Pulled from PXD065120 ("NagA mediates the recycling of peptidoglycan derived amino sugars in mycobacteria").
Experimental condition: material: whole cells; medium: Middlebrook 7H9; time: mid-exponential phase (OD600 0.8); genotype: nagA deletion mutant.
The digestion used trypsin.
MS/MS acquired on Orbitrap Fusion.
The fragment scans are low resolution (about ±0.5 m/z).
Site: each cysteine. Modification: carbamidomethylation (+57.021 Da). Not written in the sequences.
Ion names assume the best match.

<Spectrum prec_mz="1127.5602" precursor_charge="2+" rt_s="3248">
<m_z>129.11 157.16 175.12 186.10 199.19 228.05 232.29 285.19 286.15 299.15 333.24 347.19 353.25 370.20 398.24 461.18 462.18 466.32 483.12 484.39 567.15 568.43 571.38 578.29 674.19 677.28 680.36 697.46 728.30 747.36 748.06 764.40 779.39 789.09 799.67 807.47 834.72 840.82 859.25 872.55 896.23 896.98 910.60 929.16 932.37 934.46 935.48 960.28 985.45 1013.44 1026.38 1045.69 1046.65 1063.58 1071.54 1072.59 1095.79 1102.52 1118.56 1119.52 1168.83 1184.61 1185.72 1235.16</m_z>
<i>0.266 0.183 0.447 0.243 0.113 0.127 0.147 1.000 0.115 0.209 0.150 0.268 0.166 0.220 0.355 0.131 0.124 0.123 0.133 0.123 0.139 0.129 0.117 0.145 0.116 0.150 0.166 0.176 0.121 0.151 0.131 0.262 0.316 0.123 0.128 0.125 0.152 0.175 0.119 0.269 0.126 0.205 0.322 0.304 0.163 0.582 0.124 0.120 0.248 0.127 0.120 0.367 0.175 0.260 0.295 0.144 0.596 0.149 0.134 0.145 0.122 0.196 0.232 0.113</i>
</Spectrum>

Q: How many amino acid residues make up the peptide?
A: Length: 22 residues.

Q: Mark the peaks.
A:
mz,ion
175.12,y1+ +R
232.29,y2+ +G
333.24,y3+ +T
677.28,y7+
764.40,y8+ +S
934.46,y10+ +GL
1071.54,y11+ +H
1184.61,y12+ +L
779.39,y15++ +PM(ox)E
872.55,y17++ +GE
929.16,y18++ +I
157.16,b2+ +VG
285.19,b3+ +Q
398.24,b4+ +I
568.43,b6+ +IG
697.46,b7+ +E
747.36,y8-NH3+
680.36,b7-NH3+
129.11,a2+
370.20,a4+
1118.56,p-H2O++
935.48,y10+ iso1
1072.59,y11+ iso1

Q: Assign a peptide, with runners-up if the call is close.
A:
1) VGQIIGEPM(ox)ELHGLSSGAETGR (confidence 99%)

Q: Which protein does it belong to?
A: Oligopeptide transport ATP-binding protein AppF (MSMEG_0639, A0QQ61), residues 112 to 133.